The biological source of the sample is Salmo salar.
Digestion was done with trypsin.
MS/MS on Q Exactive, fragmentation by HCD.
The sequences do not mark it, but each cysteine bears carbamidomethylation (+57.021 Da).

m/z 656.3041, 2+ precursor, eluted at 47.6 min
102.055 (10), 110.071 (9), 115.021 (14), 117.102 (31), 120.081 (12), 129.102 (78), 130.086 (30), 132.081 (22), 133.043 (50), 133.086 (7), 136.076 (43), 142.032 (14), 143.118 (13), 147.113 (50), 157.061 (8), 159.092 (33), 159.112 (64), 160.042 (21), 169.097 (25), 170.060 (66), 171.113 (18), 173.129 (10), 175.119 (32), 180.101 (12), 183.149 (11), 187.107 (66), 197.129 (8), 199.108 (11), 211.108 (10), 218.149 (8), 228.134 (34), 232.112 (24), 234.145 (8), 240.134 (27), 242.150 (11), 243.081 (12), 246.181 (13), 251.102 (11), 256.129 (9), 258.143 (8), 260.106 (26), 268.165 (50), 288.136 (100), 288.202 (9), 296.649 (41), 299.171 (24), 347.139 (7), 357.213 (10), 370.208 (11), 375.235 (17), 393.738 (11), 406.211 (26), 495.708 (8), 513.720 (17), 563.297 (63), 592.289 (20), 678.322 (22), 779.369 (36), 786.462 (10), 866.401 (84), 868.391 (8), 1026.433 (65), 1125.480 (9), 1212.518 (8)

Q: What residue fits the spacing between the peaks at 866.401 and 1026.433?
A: The spacing of 160.032 matches cysteine (C) with carbamidomethylation, whose residue mass is 160.031.

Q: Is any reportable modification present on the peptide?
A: No reportable modification.

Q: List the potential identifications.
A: VSVCSTDGMSIR, probability 0.99

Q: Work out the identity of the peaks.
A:
175.119 y1
288.202 y2
375.235 y3
563.297 y5
678.322 y6
779.369 y7
866.401 y8
1026.433 y9
513.720 y9^2
187.107 b2
169.097 b2-18
268.165 b3-18
159.112 a2
347.139 int SVC
133.043 Imm-C(cam)

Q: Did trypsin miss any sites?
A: Zero.